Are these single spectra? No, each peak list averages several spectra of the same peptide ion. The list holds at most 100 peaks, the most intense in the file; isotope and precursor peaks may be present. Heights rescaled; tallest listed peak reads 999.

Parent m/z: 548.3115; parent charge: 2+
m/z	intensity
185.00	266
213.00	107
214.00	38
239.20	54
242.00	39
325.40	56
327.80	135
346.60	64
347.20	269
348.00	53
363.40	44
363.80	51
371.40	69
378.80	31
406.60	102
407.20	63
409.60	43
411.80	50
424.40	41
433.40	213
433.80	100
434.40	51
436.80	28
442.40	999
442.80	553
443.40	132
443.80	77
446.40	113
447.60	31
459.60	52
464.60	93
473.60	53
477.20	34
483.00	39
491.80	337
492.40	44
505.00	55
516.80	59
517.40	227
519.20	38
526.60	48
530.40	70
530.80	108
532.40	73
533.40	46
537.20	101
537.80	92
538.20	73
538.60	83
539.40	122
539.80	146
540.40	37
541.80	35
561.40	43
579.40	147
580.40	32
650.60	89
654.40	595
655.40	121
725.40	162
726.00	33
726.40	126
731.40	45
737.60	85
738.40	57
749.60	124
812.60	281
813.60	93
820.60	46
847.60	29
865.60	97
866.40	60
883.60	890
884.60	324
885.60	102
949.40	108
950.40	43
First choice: LVASAHAVAEK (firm)
PTMs: none | Intensity explained: 59% | Order not fixed by the main ion series: none
Labelled peaks: [(442.40, "b5 or y9++"), (883.60, "y9"), (654.40, "y6"), (491.80, "y10++"), (884.60, "y9 M+1"), (812.60, "y8"), (347.20, "y3"), (517.40, "y5"), (725.40, "y7"), (579.40, "b6"), (327.80, "y6++"), (749.60, "b8"), (539.40, "parent-H2O++"), (655.40, "y6 M+1"), (446.40, "y4"), (949.40, "b10"), (213.00, "b2"), (865.60, "y9-H2O"), (813.60, "y8 M+1"), (650.60, "b7"), (371.40, "b4"), (866.40, "y9-H2O M+1"), (820.60, "b9"), (561.40, "b6-H2O"), (950.40, "b10 M+1"), (424.40, "b5-H2O"), (580.40, "b6 M+1")]

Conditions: Sampled organism(s): Danio rerio. These are CID spectra. Fragment masses are of low resolution, good to about 0.5 m/z.